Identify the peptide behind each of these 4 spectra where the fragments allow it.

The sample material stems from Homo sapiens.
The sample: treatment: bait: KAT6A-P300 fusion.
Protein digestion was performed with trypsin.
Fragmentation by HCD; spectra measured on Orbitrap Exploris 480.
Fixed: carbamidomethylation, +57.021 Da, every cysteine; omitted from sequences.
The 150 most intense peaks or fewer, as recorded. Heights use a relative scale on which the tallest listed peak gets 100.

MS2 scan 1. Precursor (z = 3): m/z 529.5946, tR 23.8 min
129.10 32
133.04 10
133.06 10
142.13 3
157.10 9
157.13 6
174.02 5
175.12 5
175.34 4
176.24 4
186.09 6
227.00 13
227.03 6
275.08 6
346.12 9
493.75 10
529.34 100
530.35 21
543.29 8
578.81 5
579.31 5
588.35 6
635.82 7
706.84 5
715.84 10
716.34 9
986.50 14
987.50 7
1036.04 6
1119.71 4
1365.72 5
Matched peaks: none made
Match: not identified

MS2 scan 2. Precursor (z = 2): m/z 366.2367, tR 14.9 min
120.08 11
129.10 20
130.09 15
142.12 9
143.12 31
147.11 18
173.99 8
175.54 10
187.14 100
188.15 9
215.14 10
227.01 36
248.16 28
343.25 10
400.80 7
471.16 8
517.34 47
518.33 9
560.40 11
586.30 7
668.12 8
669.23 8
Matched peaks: none made
Match: not identified

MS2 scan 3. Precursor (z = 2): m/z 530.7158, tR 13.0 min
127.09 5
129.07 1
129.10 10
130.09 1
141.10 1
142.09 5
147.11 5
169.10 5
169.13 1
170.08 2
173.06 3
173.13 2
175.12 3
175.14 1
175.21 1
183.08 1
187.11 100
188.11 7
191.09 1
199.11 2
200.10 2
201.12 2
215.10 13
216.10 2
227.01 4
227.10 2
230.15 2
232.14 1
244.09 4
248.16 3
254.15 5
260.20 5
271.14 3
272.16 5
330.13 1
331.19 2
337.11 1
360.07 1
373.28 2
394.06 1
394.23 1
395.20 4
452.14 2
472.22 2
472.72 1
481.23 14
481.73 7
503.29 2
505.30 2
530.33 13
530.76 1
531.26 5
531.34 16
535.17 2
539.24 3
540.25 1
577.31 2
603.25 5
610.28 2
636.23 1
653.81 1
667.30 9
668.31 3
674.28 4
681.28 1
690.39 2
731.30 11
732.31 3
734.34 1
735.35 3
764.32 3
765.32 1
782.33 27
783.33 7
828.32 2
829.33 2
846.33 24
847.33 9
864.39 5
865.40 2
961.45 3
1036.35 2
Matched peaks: none made
Match: not identified

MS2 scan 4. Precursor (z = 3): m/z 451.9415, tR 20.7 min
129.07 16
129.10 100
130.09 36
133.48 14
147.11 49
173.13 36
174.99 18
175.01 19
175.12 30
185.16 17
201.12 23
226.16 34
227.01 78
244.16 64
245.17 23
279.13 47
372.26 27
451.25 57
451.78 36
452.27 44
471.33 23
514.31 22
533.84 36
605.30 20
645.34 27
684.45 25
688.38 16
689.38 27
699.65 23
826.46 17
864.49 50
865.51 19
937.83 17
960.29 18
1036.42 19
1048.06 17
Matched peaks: none made
Match: none found